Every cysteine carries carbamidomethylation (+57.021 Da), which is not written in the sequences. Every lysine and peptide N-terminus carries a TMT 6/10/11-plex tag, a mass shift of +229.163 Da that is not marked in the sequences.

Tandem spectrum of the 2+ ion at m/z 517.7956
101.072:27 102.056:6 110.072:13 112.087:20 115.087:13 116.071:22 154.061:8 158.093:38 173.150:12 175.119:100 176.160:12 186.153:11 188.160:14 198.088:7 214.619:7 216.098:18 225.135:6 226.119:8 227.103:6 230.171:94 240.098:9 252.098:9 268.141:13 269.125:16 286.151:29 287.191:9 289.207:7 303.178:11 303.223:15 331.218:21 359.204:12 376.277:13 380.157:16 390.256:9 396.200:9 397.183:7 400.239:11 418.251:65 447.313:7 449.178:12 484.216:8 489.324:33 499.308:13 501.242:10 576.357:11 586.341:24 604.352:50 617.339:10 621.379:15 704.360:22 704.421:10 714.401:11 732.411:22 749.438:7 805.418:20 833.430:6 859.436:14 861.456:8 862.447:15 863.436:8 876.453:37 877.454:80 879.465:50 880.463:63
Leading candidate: TSVSQQR (0.95)
PTMs: only the fixed ones | Chemical formula: C39[13C]4H76N13[15N]O15 | Calculated monoisotopic mass: 1033.5719 Da | Mass error: +4.6 ppm | Matched intensity: 48% | Bond coverage: 5 of 6 | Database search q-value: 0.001 | Protein's organism: Mus musculus | Order not shown by the fragments: V3-S4
Ion assignments: {"y1": 175.119, "intact tag": 230.171, "b2": 418.251, "b4": 604.352, "y1-NH3": 158.093, "a3": 489.324, "y2-NH3": 286.151, "imm Q": 101.072, "b4-H2O": 586.341, "b5": 732.411, "b1": 331.218, "imm R-NH3": 112.087, "a1": 303.223, "b3-H2O": 499.308, "b5-H2O": 714.401, "a4": 576.357, "b2-H2O": 400.239, "y2": 303.178, "y5": 617.339, "y4-NH3": 501.242, "a2": 390.256}

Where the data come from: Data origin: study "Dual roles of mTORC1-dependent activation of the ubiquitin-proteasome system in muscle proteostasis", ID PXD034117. Species sampled: Mus musculus. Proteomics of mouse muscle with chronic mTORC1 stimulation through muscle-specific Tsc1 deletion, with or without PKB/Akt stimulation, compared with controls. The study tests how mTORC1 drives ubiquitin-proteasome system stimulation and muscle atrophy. The protease here was trypsin. Instrument: Q Exactive HF.